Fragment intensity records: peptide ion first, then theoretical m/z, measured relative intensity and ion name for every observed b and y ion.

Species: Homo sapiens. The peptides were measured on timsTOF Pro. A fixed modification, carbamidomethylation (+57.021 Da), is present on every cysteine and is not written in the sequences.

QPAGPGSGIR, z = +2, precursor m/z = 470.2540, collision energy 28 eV
<peaks>
[354.177 0.235] b4
[432.257 0.246] y4
[489.278 0.176] y5
[586.331 0.549] y6
[643.352 0.584] y7
[714.389 1.000] y8
[811.442 0.176] y9
</peaks>

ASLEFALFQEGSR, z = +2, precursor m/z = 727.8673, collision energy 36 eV
<peaks>
[401.203 0.925] b4
[448.215 0.914] y4
[548.271 0.839] b5
[576.274 0.989] y5
[619.309 0.828] b6
[723.342 0.796] y6
[732.393 1.000] b7
[836.426 0.602] y7
[907.463 0.591] y8
[1054.532 0.430] y9
[1183.574 0.365] y10
</peaks>

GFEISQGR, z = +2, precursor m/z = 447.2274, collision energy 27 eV
<peaks>
[360.199 0.259] y3
[447.224 0.691] b4
[447.231 0.304] y4
[560.315 1.000] y5
[689.358 0.802] y6
[836.426 0.383] y7
</peaks>

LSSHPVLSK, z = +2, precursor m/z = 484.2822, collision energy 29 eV
<peaks>
[347.229 0.259] y3
[425.214 0.222] b4
[446.297 0.198] y4
[522.267 0.239] b5
[543.350 1.000] y5
[621.336 0.224] b6
[680.409 0.300] y6
[734.420 0.246] b7
[767.441 0.215] y7
[821.452 0.134] b8
[854.473 0.110] y8
</peaks>

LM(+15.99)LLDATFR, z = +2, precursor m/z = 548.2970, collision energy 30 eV
<peaks>
[374.211 0.246] b3
[423.235 0.717] y3
[609.299 1.000] y5
[722.383 0.372] y6
[835.467 0.654] y7
[982.503 0.366] y8
</peaks>